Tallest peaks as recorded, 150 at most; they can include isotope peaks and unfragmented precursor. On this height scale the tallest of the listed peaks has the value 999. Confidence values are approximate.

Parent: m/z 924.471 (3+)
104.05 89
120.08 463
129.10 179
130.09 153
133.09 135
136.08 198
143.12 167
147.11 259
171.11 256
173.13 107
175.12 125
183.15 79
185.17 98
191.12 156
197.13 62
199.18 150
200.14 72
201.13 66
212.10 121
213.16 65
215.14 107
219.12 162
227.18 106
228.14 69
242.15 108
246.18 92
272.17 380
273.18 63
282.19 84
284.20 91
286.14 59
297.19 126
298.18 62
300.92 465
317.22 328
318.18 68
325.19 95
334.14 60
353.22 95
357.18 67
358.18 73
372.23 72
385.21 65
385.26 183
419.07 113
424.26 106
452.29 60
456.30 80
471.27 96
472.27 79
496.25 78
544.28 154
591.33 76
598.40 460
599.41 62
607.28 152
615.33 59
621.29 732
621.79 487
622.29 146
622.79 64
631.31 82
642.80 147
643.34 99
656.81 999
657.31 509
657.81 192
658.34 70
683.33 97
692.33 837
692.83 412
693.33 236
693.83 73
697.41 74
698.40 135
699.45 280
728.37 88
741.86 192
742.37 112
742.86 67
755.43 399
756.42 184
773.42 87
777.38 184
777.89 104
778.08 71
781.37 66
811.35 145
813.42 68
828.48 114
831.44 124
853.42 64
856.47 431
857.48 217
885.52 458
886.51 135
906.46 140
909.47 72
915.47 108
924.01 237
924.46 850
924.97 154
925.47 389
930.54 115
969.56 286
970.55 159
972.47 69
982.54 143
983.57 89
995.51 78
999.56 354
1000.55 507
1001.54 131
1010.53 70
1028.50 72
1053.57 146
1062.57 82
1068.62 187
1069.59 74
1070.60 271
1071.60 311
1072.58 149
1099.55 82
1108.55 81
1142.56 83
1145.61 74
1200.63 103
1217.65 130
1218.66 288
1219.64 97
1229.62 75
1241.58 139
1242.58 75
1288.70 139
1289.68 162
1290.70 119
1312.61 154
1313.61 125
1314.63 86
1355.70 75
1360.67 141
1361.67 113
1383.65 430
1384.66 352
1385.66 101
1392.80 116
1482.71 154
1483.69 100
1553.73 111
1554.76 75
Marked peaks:
mz,ion
656.81,b12++
692.33,b13++
621.29,b11++
657.31,b12++ M+1
621.79,b11++ M+1
120.08,imm(F)
598.40,y6
885.52,y9
1383.65,b13
692.83,b13++ M+1
999.56,y10
1384.66,b13 M+1
317.22,y3
1071.60,y11 M+1
1218.66,y12 M+1
699.45,y7
1070.60,y11
147.11,y1
171.11,b2
693.33,b13++ M+2
657.81,b12++ M+2
741.86,b14++
777.38,b15++
129.10,y1-H2O
143.12,a2
219.12,AF internal
191.12,AF-CO internal
544.28,b5
1312.61,b12
1482.71,b14
130.09,y1-NH3
1053.57,y11-NH3
622.29,b11++ M+2
982.54,y10-NH3
1241.58,b11
1288.70,y13
886.51,y9 M+1
1217.65,y12
1313.61,b12 M+1
828.48,y8
742.37,b14++ M+1
1553.73,b15
242.15,AAV internal
777.89,b15++ M+1
1200.63,y12-NH3
1385.66,b13 M+2
643.34,b6
185.17,VL-CO internal
683.33,b13-H2O++
353.22,PAIA internal
246.18,y2
284.20,b3
104.05,imm(M)
282.19,PAI internal
1108.55,b10-H2O
995.51,b9
1242.58,b11 M+1
693.83,b13++ M+3
318.18,VAF internal
357.18,DAAV internal
742.86,b14++ M+2
213.16,VL internal
622.79,b11++ M+3
599.41,y6 M+1
452.29,PAIAV internal
Sequence: AVLEMVHQSMDAAVAFANGETPAIAVK via the M+1 peak [40%] / AVLEMVHQSMDAAVAFAN[Deamidated]GETPAIAVK [20%] / other [40%]
Either deamidation, or the instrument picked a heavier isotope.
Observed mass: 2770.391 Da (M+1 peak)

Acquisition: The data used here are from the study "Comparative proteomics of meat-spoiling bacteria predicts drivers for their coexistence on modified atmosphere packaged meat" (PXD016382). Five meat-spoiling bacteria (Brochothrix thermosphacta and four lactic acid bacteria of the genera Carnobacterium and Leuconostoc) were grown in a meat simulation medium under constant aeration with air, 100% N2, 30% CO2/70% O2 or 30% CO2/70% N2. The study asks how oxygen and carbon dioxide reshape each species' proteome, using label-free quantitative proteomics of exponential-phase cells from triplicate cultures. Experimental condition: material: bacterial cells; medium: meat simulation medium; time: exponential growth phase. The digesting enzyme was trypsin. Acquisition details: instrument Q Exactive HF-X, fragmentation HCD.